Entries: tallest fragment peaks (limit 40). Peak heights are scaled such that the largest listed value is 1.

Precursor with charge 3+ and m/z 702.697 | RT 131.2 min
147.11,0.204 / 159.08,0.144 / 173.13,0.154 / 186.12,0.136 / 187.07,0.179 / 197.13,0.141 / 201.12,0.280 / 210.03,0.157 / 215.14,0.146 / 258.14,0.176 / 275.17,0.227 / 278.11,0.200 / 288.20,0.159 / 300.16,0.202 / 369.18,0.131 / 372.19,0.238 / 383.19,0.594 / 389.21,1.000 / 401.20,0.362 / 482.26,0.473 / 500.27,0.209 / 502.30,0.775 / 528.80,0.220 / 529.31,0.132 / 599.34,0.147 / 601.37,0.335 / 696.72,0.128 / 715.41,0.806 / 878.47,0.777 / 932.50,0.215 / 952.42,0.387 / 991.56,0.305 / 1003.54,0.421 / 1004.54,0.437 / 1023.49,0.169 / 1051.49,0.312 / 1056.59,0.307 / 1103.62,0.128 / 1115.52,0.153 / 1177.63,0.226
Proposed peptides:
  ADITVVNDTGELYNVINQK | almost certain, 99%
Mods: none | Chemical formula: C91H148N24O33 | Monoisotopic mass: 2105.0641 Da | Backbone bonds with an ion: 14 of 18 | Source protein: UPF0355 protein SAV0387 (SAV0387, Q99WJ2) | Protein positions: 2-20 | Organism: Staphylococcus aureus
Assigned peaks: 147.11 (y1) | 275.17 (y2) | 389.21 (y3) | 502.30 (y4) | 601.37 (y5) | 715.41 (y6) | 878.47 (y7) | 991.56 (y8) | 1177.63 (y10) | 187.07 (b2) | 300.16 (b3) | 401.20 (b4) | 500.27 (b5) | 599.34 (b6) | 1115.52 (b11) | 258.14 (y2-NH3) | 372.19 (y3-NH3) | 383.19 (b4-H2O) | 482.26 (b5-H2O) | 159.08 (a2) | 173.13 (TV-CO internal) | 197.13 (IT-H2O internal) | 201.12 (TV internal) | 215.14 (IT internal) | 278.11 (YN internal)

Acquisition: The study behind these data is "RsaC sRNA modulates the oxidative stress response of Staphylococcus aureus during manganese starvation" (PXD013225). The analysed material came from Staphylococcus aureus. The study examines how the atypical small RNA RsaC of Staphylococcus aureus controls the oxidative stress response, manganese import and nutritional immunity. Label-free proteomics compared cytoplasmic proteins of tested strains grown for 6 h in BHI or in manganese-depleted (chelex-treated) BHI with or without added MnCl2. Sample details: material: cytoplasmic proteins; method: label-free nanoLC-MS/MS. The proteins were cleaved with trypsin.